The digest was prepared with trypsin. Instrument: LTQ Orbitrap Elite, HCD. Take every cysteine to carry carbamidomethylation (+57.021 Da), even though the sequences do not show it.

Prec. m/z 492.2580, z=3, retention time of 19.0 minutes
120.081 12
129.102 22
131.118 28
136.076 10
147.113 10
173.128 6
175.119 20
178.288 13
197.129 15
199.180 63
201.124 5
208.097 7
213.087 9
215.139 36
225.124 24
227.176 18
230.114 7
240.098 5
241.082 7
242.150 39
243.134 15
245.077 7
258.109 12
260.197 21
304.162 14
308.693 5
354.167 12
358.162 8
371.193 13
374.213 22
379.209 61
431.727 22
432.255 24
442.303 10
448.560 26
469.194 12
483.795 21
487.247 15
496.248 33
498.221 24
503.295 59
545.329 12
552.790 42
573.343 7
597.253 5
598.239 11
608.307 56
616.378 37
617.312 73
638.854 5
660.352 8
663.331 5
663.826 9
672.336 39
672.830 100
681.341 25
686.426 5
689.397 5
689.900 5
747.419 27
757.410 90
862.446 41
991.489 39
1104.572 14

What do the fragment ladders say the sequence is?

Precursor record: m/z 492.2580 | charge 3+ | neutral mass 1473.752 Da.

Here is the y series, read from the C-terminus and starting from water plus a proton (19.018):
y1 175.119: +156.101 = R
y2 304.162: +129.043 = E
y3 432.255: +128.093 = K
y4 503.295: +71.040 = A
y5 616.378: +113.083 = L/I
y6 747.419: +131.041 = M
y7 862.446: +115.027 = D
y8 991.489: +129.043 = E
y9 1104.572: +113.083 = L/I
MH+ minus the last y ion: 370.19 = a gap, left open

b-ion ladder, read starting at the N-terminus, from a single proton (1.007):
b2 242.150: +241.143 = a gap, perhaps L/I + Q
b3 371.193: +129.043 = E

Combined: {241.143}ELEDMLAKER. These steps give only the mass of each gap. Each L may be isoleucine.

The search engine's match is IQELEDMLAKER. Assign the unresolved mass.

IQ accounts for the 241.143 gap (calc. 241.143).
The peptide's calculated mass is 1473.750 Da.

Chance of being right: 99%
Assignments: 175.119 = y1 | 215.139 = EL-28 internal | 225.124 = b2-17 | 230.114 = QE-28 internal | 240.098 = QE-18 internal | 242.150 = b2 | 243.134 = EL internal | 245.077 = ED internal | 258.109 = QE internal | 304.162 = y2 | 308.693 = y5^2+ | 354.167 = b3-17 | 358.162 = LED internal | 371.193 = b3 | 374.213 = y6^2+ | 431.727 = y7^2+ | 432.255 = y3 | 487.247 = y8-18^2+ | 496.248 = y8^2+ | 503.295 = y4 | 552.790 = y9^2+ | 608.307 = y10-18^2+ | 616.378 = y5 | 617.312 = y10^2+ | 672.336 = y11-18^2+ | 672.830 = y11-17^2+ | 681.341 = y11^2+ | 747.419 = y6 | 862.446 = y7 | 991.489 = y8 | 1104.572 = y9